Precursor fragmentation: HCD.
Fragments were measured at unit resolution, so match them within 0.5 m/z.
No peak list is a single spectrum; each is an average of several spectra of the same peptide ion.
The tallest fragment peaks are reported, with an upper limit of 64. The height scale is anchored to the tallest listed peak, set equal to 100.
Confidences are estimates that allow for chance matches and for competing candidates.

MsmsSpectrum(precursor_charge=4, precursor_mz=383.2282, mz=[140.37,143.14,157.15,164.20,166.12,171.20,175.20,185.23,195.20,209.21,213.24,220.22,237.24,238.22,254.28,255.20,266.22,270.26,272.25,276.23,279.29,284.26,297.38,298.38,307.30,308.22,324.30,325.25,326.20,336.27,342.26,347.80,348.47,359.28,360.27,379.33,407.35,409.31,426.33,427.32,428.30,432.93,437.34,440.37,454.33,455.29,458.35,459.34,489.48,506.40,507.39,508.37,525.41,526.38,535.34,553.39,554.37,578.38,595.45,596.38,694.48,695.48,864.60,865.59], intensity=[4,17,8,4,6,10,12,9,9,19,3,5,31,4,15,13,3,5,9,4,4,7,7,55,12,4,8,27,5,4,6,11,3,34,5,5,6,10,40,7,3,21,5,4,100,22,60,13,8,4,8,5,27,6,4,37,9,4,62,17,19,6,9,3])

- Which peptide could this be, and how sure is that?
  1. RPAEVLGLVHVSPR (99%)

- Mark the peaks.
  157.15 = y(1)-H2O | 175.20 = y(1) | 237.24 = b(2)-NH3 | 254.28 = b(2) | 272.25 = y(2) | 298.38 = y(5)++ | 307.30 = b(3)-H2O | 325.25 = b(3) | 342.26 = y(3)-NH3 | 347.80 = y(6)++ | 359.28 = y(3) | 360.27 = y(3) M+1 | 426.33 = y(12)+++ or a(4) | 432.93 = y(8)++ | 437.34 = b(4)-NH3 | 440.37 = y(4)-H2O | 454.33 = b(4) | 455.29 = b(4) M+1 | 458.35 = y(4) | 459.34 = y(4) M+1 | 489.48 = y(9)++ | 525.41 = a(5) | 535.34 = b(5)-H2O | 553.39 = b(5) | 554.37 = b(5) M+1 | 578.38 = y(5)-NH3 | 595.45 = y(5) | 596.38 = y(5) M+1 | 694.48 = y(6) | 695.48 = y(6) M+1 | 864.60 = y(8) | 865.59 = y(8) M+1

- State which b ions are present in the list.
  b2, b3, b4 and b5.